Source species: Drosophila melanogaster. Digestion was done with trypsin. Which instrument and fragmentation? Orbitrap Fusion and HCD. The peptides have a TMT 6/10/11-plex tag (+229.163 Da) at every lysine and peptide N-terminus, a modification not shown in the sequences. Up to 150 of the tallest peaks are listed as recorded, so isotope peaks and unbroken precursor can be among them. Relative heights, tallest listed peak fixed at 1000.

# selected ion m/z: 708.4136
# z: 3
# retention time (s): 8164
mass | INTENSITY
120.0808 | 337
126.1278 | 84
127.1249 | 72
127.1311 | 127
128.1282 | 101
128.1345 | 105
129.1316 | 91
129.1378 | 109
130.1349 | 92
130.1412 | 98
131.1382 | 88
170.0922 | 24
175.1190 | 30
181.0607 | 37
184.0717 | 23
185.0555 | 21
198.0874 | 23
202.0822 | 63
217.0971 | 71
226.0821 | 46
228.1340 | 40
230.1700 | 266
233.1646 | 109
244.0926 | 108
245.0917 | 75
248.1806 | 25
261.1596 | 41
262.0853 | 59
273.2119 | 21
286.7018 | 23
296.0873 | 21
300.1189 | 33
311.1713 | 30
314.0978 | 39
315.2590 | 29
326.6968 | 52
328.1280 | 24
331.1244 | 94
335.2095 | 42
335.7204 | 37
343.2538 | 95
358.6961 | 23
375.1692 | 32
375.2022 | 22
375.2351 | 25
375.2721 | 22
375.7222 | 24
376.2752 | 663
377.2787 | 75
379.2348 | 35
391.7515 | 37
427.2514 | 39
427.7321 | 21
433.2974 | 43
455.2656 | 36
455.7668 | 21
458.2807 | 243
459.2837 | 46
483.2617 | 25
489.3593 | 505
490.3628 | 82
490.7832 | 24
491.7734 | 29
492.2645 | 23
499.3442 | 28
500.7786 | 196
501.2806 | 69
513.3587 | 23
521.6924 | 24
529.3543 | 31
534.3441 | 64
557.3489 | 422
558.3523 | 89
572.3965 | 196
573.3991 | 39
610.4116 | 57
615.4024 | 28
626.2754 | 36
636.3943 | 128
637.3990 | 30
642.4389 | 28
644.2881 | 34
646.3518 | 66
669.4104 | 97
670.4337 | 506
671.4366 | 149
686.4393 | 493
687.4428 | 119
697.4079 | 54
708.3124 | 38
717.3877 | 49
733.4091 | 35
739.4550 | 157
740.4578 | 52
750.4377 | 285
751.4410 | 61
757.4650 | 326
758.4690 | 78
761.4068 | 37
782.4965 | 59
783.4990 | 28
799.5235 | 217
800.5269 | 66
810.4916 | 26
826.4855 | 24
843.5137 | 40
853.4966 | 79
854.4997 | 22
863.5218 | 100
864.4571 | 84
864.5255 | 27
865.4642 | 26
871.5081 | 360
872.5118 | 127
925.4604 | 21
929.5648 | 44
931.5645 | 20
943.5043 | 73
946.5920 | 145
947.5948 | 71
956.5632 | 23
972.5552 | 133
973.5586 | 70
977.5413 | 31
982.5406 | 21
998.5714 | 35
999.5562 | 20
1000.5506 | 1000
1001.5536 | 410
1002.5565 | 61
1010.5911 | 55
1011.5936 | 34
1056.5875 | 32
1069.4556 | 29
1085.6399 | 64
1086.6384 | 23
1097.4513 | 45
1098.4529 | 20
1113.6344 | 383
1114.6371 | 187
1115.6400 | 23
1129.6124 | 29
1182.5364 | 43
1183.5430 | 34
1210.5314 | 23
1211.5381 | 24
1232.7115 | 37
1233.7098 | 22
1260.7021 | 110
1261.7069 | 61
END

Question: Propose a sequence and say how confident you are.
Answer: {"LDVLSNELFINM(ox)LK": "99%"}

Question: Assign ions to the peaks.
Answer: 120.0808 imm. F, 126.1278 tag reporter, 127.1249 tag reporter, 127.1311 tag reporter, 128.1282 tag reporter, 128.1345 tag reporter, 129.1316 tag reporter, 129.1378 tag reporter, 130.1349 tag reporter, 130.1412 tag reporter, 131.1382 tag reporter, 184.0717 int(SN-H2O), 202.0822 int(SN), 226.0821 int(NE-H2O), 228.1340 int(IN), 230.1700 whole tag, 233.1646 int(LF-CO), 244.0926 int(NE), 261.1596 int(LF), 262.0853 int(NM(ox)), 315.2590 a1, 331.1244 int(SNE), 343.2538 b1, 375.1692 int(INM(ox)), 375.2022 int(FIN), 375.7222 y4++, 376.2752 y1, 377.2787 y1 M+1, 458.2807 b2, 459.2837 b2 M+1, 489.3593 y2, 490.3628 y2 M+1, 529.3543 a3, 557.3489 b3, 558.3523 b3 M+1, 572.3965 y3-CH4SO, 573.3991 y3-CH4SO M+1, 636.3943 y3, 637.3990 y3 M+1, 642.4389 a4, 670.4337 b4, 671.4366 b4 M+1, 686.4393 y4-CH4SO, 687.4428 y4-CH4SO M+1, 733.4091 y4-NH3, 739.4550 b5-H2O, 740.4578 b5-H2O M+1, 750.4377 y4, 751.4410 y4 M+1, 757.4650 b5, 758.4690 b5 M+1, 799.5235 y5-CH4SO, 800.5269 y5-CH4SO M+1, 843.5137 a6, 853.4966 b6-H2O, 854.4997 b6-H2O M+1, 863.5218 y5, 864.5255 y5 M+1, 871.5081 b6, 872.5118 b6 M+1, 946.5920 y6-CH4SO, 947.5948 y6-CH4SO M+1, 972.5552 a7, 973.5586 a7 M+1, 982.5406 b7-H2O, 1000.5506 b7, 1001.5536 b7 M+1, 1002.5565 b7 M+2, 1010.5911 y6, 1011.5936 y6 M+1, 1085.6399 a8, 1086.6384 a8 M+1, 1113.6344 b8, 1114.6371 b8 M+1, 1115.6400 b8 M+2, 1232.7115 a9, 1233.7098 a9 M+1, 1260.7021 b9, 1261.7069 b9 M+1

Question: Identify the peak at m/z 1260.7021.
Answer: For m/z 1260.7021, the assignment is b9: the first 9 residues (LDVLSNELF), charge 1+.

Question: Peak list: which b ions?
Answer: b1, b2, b3, b4, b5, b6, b7, b8 and b9.

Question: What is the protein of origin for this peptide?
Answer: Fructose-1,6-bisphosphatase isozyme 2 (Fbp, A0A0U1RVK6), residues 85 to 98.

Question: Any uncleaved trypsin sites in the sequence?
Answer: Count: 0.